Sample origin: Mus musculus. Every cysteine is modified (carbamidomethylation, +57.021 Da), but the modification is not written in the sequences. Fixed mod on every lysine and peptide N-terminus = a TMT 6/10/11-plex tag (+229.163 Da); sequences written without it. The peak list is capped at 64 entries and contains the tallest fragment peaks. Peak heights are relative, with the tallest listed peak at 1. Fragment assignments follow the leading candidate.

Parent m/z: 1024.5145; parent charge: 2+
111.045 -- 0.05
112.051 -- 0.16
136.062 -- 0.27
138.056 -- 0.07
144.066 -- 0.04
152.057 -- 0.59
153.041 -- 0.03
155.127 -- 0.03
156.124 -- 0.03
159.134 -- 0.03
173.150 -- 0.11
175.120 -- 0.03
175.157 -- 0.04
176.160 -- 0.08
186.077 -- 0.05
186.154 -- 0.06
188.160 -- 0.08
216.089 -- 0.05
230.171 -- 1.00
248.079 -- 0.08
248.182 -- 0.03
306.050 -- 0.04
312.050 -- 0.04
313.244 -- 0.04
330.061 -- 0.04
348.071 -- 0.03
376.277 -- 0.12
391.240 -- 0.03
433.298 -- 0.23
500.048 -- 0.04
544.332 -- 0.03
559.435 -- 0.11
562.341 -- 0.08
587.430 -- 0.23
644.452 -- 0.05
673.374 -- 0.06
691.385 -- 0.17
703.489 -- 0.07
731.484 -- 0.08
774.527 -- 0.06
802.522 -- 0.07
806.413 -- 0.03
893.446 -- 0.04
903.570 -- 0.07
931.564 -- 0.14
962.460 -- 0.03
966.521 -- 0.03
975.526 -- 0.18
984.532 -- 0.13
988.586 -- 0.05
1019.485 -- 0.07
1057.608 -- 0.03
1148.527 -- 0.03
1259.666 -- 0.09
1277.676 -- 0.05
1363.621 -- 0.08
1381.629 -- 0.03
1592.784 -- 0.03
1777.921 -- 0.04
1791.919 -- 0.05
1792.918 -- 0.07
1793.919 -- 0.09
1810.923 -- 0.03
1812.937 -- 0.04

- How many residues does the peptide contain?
  13 residues.

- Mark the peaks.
  y(1) 376.277, y(2) 433.298, y(3) 562.341, y(4) 691.385, y(5) 806.413, y(6) 893.446, b(1) 587.430, b(2) 644.452, b(3) 731.484, b(4) 802.522, b(5) 931.564, b(6) 988.586, y(3)-H2O 544.332, y(4)-H2O 673.374, y(7)-H3PO4 962.460, y(8)-H3PO4 1019.485, y(9)-H3PO4 1148.527, y(12)-H3PO4 1363.621, b(7)-H3PO4 1057.608, b(9)-H3PO4 1259.666, a(1) 559.435, a(3) 703.489, a(4) 774.527, a(5) 903.570, precursor-H3PO4^2 975.526, whole tag 230.171

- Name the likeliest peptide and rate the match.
  KGSAEGS[Phospho]SDEEGK, good, 95%

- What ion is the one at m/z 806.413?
  The signal at m/z 806.413 corresponds to y(5), namely the last 5 residues (DEEGK), charge 1+.

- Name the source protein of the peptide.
  Hepatoma-derived growth factor (Hdgf, P51859), residues 126 to 138.

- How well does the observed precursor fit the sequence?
  Against the calculated m/z of 1024.5112, the error is +3.2 ppm.

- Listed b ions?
  b1, b2, b3, b4, b5 and b6.